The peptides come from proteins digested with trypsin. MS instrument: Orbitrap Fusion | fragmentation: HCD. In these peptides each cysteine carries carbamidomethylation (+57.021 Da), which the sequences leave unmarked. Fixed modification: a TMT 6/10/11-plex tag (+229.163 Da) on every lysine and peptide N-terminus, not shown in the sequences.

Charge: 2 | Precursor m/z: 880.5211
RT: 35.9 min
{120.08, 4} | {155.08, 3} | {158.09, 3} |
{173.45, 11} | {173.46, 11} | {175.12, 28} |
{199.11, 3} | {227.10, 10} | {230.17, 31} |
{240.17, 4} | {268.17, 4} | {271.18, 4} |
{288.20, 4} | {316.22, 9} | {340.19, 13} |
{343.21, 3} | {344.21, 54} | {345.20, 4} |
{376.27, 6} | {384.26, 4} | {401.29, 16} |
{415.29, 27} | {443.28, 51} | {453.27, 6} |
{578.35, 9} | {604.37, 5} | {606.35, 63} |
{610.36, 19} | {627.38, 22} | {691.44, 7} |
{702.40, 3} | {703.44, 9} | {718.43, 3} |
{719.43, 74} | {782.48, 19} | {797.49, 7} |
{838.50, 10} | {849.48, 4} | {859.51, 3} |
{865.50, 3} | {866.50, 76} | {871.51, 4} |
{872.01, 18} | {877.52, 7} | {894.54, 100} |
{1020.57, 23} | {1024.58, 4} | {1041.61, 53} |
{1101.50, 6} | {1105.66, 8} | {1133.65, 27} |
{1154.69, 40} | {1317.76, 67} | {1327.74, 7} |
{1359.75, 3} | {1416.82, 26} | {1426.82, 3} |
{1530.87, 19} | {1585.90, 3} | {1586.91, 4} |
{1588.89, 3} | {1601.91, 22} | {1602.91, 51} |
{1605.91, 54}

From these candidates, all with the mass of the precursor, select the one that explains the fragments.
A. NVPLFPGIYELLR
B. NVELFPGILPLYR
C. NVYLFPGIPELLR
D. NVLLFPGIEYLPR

C, which is NVYLFPGIPELLR.

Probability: 99%
Peak assignments: 175.12 -> y1+, 288.20 -> y2+, 401.29 -> y3+, 627.38 -> y5+, 797.49 -> y7+, 894.54 -> y8+, 1041.61 -> y9+, 1154.69 -> y10+, 1317.76 -> y11+, 1416.82 -> y12+, 344.21 -> b1+, 443.28 -> b2+, 606.35 -> b3+, 719.43 -> b4+, 866.50 -> b5+, 1020.57 -> b7+, 1133.65 -> b8+, 1359.75 -> b10+, 158.09 -> y1-NH3+, 271.18 -> y2-NH3+, 384.26 -> y3-NH3+, 610.36 -> y5-NH3+, 877.52 -> y8-NH3+, 1024.58 -> y9-NH3+, 702.40 -> b4-NH3+, 849.48 -> b5-NH3+, 316.22 -> a1+, 415.29 -> a2+, 578.35 -> a3+, 691.44 -> a4+, 838.50 -> a5+, 1105.66 -> a8+, 871.51 -> p-H2O++, 872.01 -> p-NH3++, 155.08 -> int. PG, 199.11 -> int. PE-CO, 227.10 -> int. PE, 268.17 -> int. PGI, 340.19 -> int. IPE, 453.27 -> int. IPEL, 120.08 -> imm F, 230.17 -> tag ion